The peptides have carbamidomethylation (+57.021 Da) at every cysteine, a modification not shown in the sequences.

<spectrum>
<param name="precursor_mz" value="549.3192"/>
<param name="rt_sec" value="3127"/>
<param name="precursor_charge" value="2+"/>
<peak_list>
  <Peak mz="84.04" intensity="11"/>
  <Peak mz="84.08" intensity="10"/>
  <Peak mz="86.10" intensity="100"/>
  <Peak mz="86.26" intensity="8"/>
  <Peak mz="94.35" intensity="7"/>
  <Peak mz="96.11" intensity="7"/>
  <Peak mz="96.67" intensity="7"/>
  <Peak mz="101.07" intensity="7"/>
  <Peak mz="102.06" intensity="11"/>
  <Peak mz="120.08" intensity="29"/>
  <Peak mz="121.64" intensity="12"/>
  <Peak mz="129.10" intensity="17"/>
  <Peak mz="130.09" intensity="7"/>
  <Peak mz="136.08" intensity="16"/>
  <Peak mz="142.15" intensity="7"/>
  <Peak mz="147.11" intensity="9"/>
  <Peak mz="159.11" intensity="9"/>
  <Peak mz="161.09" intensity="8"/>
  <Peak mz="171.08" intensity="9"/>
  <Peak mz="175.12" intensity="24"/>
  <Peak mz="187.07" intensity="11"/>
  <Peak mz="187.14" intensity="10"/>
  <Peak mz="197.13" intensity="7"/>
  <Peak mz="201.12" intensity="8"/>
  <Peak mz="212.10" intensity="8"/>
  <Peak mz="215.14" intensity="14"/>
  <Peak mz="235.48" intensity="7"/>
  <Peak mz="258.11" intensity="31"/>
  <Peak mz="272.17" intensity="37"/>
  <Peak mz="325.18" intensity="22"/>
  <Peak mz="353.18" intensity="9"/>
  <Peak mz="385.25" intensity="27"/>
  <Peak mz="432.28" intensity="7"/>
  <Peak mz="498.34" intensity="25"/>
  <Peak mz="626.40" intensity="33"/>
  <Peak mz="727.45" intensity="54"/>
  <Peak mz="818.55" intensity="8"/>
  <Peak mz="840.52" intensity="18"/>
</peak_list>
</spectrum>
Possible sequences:
1) EGALTQILPR | 99%
Mods: none
Elemental formula: C48H84N14O15
Share of listed intensity explained: 66%
Bonds covered: 8 of 9
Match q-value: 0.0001
From protein: Amine oxidase domain-containing protein (ASPBRDRAFT_38309, A0A1L9UWC2)
Position in protein: 449-458
Neutral mass: 1096.624 Da
Residues whose order the peaks leave open: E1-G2
Explained peaks: 175.12 = y1; 272.17 = y2; 385.25 = y3; 498.34 = y4; 626.40 = y5; 727.45 = y6; 840.52 = y7; 187.07 = b2; 258.11 = b3; 353.18 = b4-H2O; 102.06 = a1; 187.14 = internal-LT-CO; 197.13 = internal-LT-H2O; 215.14 = internal-LT; 84.04 = immonium E-H2O; 86.10 = immonium L/I; 101.07 = immonium Q

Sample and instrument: Material from Aspergillus brasiliensis CBS 101740 was analysed. Sample details: strain: CBS 101740; material: conidia; treatment: untreated control; dose: 0 J/cm2. Protease used: trypsin. Which instrument? Q Exactive HF.